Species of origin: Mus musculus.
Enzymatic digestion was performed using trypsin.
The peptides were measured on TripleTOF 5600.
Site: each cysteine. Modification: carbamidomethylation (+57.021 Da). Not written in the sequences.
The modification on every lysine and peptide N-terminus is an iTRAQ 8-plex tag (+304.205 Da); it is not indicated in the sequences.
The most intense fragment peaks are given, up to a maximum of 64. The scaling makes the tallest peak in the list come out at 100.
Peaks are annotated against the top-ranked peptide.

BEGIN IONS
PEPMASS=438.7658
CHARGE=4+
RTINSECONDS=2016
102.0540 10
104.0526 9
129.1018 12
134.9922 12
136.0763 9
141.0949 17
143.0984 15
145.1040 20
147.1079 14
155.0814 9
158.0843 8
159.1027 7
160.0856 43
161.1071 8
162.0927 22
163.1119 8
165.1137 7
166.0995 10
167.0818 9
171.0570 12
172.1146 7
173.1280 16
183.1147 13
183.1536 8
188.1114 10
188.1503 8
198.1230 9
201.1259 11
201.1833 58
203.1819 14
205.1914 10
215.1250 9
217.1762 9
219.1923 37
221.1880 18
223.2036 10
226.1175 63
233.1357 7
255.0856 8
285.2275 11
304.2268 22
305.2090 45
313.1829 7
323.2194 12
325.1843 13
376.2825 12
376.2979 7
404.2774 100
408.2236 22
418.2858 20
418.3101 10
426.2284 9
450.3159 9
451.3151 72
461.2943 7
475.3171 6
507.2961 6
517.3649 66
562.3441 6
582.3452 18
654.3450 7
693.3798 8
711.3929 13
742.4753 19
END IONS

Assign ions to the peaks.
imm. E 102.0540, imm. M 104.0526, cleaved tag 305.2090, internal-PQV 325.1843, a1 376.2825, b1 404.2774, internal-PQVT 426.2284, y1 451.3151, b2 517.3649, y2 582.3452, internal-PQVTVE 654.3450, y3-H2O 693.3798, y3 711.3929, b4 742.4753

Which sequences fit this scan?
1. VIPQVTVEMK (0.99)

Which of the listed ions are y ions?
y1, y2 and y3.